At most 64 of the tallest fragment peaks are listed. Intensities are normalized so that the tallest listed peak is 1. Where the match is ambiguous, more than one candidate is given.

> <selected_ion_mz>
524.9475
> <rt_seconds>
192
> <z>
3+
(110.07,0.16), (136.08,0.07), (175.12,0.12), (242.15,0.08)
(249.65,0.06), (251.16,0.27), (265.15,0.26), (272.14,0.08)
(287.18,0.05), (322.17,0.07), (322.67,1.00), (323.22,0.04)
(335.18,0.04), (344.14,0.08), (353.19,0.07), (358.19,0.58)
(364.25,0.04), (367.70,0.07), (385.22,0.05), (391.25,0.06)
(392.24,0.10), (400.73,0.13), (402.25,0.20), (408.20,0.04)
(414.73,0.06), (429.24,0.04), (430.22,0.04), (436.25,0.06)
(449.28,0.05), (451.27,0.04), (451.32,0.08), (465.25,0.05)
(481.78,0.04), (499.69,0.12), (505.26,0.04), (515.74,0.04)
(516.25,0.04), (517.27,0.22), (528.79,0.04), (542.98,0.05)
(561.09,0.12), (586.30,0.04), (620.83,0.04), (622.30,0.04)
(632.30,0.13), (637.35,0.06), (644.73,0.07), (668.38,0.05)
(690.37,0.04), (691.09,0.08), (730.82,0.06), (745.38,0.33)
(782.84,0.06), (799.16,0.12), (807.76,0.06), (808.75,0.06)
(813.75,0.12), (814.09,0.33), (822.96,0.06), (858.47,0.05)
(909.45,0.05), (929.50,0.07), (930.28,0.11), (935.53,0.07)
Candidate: (+304.21)-SHDAIIDDLNR
Estimated probability: 99%
Backbone bonds with an ion: 9 of 10; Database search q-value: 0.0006; Source protein: Uveal autoantigen with coiled-coil domains and ankyrin repeats (UACA, Q9BZF9); Taxon: Homo sapiens
Explained peaks: immonium H at 110.07 | y1+ at 175.12 | b2++ at 265.15 | y2-NH3+ at 272.14 | b3++ at 322.67 | int(IDD) at 344.14 | b4++ at 358.19 | a1+ at 364.25 | y3-NH3+ at 385.22 | b1+ at 392.24 | y3+ at 402.25 | b5++ at 414.73 | y8++ at 465.25 | y4+ at 517.27 | b7++ at 528.79 | b8++ at 586.30 | y5+ at 632.30 | y6+ at 745.38 | y7+ at 858.47 | y8+ at 929.50

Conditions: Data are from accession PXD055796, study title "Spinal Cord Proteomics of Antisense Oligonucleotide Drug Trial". Species sampled: Homo sapiens. Sample details: run type: fraction series; material: spinal cord tissue; extract: high-pH reversed-phase peptide fraction; fraction: 43. Peptides were generated by digestion with trypsin. Instrument: Orbitrap Astral, HCD.